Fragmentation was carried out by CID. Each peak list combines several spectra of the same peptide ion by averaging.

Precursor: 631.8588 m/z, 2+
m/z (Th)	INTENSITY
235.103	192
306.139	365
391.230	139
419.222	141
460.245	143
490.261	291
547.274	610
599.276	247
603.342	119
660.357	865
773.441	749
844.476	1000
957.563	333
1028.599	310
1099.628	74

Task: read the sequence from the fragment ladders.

Precursor m/z = 631.8588, charge = 2+, neutral mass = 1261.703 Da.

Start at 19.018 (water plus a proton) and follow the y series from the C-terminus:
y ion 460.245: +441.227 = a gap that this step does not resolve
y ion 547.274: +87.029 = S
y ion 660.357: +113.083 = L/I
y ion 773.441: +113.084 = L/I
y ion 844.476: +71.035 = A
y ion 957.563: +113.087 = L/I
y ion 1028.599: +71.036 = A
y ion 1099.628: +71.029 = A
MH+ - last y ion: 163.08 = Y

We read the b series from the N-terminus, starting from a proton (1.007):
b2 235.103: +234.096 = a gap consistent with A + Y, or F + S, or H + P
b3 306.139: +71.036 = A
b4 419.222: +113.083 = L/I
b5 490.261: +71.039 = A
b6 603.342: +113.081 = L/I

Sequence with mass gaps: YAALALLS[441.227 Da]. L = Leu or Ile.

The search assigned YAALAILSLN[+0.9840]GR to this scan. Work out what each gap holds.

The gap of 441.227 is LN[+0.9840]GR, calculated 441.234.
Peptide mass: 1261.703 Da (calculated).

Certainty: 99%
Marked peaks: 460.245 y4, 547.274 y5, 660.357 y6, 773.441 y7, 844.476 y8, 957.563 y9, 1028.599 y10, 1099.628 y11, 235.103 b2, 306.139 b3, 419.222 b4, 490.261 b5, 603.342 b6, 391.230 a4